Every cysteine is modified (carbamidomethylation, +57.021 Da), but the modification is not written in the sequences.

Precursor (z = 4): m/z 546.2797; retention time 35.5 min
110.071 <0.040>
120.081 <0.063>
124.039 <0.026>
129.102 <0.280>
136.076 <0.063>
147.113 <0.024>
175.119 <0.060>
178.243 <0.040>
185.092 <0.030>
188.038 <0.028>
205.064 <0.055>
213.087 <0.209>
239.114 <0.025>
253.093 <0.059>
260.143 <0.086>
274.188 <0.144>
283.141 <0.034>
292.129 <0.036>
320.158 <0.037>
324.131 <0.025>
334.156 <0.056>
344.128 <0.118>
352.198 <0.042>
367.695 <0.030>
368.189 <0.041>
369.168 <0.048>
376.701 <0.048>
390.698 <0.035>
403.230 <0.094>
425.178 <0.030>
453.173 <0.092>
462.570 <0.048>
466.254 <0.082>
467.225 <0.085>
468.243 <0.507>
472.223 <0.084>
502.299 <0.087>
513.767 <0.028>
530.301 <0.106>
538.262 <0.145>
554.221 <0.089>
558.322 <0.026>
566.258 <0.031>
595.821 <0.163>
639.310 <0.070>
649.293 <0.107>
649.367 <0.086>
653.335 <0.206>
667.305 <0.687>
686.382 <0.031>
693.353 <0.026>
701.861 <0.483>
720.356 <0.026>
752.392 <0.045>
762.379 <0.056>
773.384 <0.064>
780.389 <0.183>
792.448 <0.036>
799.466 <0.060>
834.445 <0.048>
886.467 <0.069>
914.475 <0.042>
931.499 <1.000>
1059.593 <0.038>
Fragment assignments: y1 (175.119), y2 (274.188), y3 (403.230), y4 (502.299), y5 (649.367), y7 (834.445), y8 (931.499), y8++ (466.254), y9 (1059.593), y9++ (530.301), y10++ (595.821), y11++ (653.335), y12++ (701.861), y12+++ (468.243), b3 (352.198), b4 (467.225), b5 (538.262), b6 (667.305), b6++ (334.156), b7 (780.389), b7++ (390.698), y8-NH3 (914.475), y12-NH3++ (693.353), b6-H2O (649.293), b7-H2O (762.379), a6 (639.310), a7 (752.392), internal PD-CO (185.092), internal PD (213.087), internal TH (239.114), internal HD (253.093), internal MK (260.143), internal PGQ (283.141), internal HDA (324.131), internal PDM (344.128), internal THDA (425.178), internal HDAE (453.173), internal PDMK (472.223), imm. H (110.071), imm. F (120.081)
Candidate sequences:
1. LTHDAELPDMKPGQFVEVR - 99%
Formula: C96H152N26O30S | Monoisotopic mass: 2181.0888 Da | Precursor mass error: +0.4 ppm | Bond coverage: 15 of 18 | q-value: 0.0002 | Precursor neutral mass: 2181.090 Da | Stretches of unproven order: L1-H3, G13-Q14

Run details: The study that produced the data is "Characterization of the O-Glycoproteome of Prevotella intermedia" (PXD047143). The material is from Prevotella intermedia ATCC 25611 = DSM 20706. Experimental condition: strain: ATCC 25611. The digestion used trypsin. Measured on Orbitrap Fusion Lumos (HCD).